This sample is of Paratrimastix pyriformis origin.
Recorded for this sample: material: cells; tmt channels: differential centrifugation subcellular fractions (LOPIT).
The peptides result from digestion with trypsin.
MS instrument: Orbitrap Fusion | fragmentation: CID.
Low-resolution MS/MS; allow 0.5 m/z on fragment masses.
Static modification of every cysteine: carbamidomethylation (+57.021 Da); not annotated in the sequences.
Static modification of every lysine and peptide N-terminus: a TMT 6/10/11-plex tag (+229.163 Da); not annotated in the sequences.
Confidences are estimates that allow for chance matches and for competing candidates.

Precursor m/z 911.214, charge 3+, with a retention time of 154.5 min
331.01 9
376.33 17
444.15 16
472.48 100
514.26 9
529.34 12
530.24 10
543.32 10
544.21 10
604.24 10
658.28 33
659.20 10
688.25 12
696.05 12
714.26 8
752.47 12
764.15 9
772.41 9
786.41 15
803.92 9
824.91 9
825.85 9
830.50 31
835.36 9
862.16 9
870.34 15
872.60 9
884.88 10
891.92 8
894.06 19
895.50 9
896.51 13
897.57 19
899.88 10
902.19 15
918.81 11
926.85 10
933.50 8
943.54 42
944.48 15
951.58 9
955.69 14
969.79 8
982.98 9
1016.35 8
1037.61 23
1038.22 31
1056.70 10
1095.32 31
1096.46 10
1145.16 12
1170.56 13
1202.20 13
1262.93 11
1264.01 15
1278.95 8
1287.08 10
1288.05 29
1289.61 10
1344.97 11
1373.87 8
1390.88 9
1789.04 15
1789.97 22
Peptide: TLVN[+0.9840]GDLLATIQGFDPIKK
Match confidence: confident, 98%
Could also be: none
Modified residues: deamidation on N4
Calculated mass: 2730.6140 Da
Intensity explained: 40%
Bond coverage: 11 of 18
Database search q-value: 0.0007
From protein: Uncharacterized protein (PAPYR_6005, A0ABQ8UGD1)
Location: 210-228
Organism: Paratrimastix pyriformis
Observed mass: 2730.620 Da
Peak annotations: 376.33 -> y1; 1262.93 -> y7; 1390.88 -> y8; 696.05 -> y8++; 752.47 -> y9++; 951.58 -> y13++; 1037.61 -> y15++; 1095.32 -> y16++; 1145.16 -> y17++; 331.01 -> b1; 444.15 -> b2; 543.32 -> b3; 658.28 -> b4; 830.50 -> b6; 1056.70 -> b8; 764.15 -> b13++; 1373.87 -> y8-NH3; 472.48 -> y4++ or b7++; 1789.04 -> y12 or b15; 659.20 -> b4 iso1